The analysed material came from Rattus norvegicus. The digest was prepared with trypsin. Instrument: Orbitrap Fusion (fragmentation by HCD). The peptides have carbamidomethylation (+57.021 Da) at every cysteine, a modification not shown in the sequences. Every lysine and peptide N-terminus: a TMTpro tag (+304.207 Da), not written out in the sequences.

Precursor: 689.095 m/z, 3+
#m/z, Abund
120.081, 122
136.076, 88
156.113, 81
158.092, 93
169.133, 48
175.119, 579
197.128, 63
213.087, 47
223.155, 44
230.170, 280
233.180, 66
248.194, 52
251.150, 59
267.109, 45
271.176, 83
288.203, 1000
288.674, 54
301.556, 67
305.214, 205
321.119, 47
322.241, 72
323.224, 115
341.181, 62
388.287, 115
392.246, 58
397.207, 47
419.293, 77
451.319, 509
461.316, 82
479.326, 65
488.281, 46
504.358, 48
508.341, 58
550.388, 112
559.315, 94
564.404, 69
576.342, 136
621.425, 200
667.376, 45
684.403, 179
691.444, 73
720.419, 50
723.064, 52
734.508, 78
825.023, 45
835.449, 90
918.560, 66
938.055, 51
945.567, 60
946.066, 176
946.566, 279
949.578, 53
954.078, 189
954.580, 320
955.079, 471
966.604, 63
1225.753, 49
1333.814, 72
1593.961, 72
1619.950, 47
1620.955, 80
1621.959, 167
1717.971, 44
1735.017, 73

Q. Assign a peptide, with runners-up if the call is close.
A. RDLLFKPVAELR
Confidence in the match: secure

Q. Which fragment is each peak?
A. 120.081 -> imm F, 158.092 -> y1-NH3, 175.119 -> y1, 271.176 -> y2-NH3, 288.203 -> y2, 288.674 -> b2++, 305.214 -> tag ion, 397.207 -> internal PVAE, 461.316 -> b1, 488.281 -> y4, 559.315 -> b2-NH3, 576.342 -> b2, 667.376 -> y6-NH3, 684.403 -> y6, 691.444 -> b6++, 825.023 -> b9++, 949.578 -> b5